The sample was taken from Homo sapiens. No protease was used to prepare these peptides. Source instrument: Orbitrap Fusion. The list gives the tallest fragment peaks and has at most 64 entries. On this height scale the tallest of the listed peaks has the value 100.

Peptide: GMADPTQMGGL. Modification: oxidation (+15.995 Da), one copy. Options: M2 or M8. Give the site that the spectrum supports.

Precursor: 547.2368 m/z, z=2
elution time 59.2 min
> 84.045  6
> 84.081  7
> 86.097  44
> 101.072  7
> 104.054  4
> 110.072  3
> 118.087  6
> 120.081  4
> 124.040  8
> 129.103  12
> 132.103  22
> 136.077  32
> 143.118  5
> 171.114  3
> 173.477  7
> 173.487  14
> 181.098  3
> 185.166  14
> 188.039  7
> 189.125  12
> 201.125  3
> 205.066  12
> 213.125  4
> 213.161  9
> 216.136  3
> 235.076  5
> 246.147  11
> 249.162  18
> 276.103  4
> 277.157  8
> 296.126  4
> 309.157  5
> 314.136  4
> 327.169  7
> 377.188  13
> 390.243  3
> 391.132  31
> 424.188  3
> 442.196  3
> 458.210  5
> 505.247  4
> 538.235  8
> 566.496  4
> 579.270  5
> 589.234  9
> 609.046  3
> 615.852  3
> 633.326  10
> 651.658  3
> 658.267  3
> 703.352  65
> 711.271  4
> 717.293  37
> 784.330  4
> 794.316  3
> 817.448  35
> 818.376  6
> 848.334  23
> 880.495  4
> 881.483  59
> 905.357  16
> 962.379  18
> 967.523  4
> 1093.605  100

A modification at M2 accounts for b(4)+ at 391.132, y(7)+ at 703.352 and b(7)+ at 717.293, whereas one at M8 does not. Modification site M2, peptide GM[+15.9949]ADPTQMGGL.

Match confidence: confident, 99%
Ion assignments: 84.045 is Q-NH3 immonium, 86.097 is L/I immonium, 101.072 is Q immonium, 104.054 is M immonium, 132.103 is y(1)+, 171.114 is y(2)-H2O+, 189.125 is y(2)+, 205.066 is b(2)+, 246.147 is y(3)+, 276.103 is b(3)+, 296.126 is internal DPT-H2O, 309.157 is internal PTQ-H2O, 314.136 is internal DPT, 327.169 is internal PTQ, 377.188 is y(4)+, 391.132 is b(4)+, 424.188 is b(5)-CH4SO+, 442.196 is internal DPTQ, 458.210 is internal PTQM, 505.247 is y(5)+, 538.235 is precursor-H2O++, 589.234 is b(6)+, 703.352 is y(7)+, 717.293 is b(7)+, 818.376 is y(8)+, 848.334 is b(8)+, 905.357 is b(9)+, 962.379 is b(10)+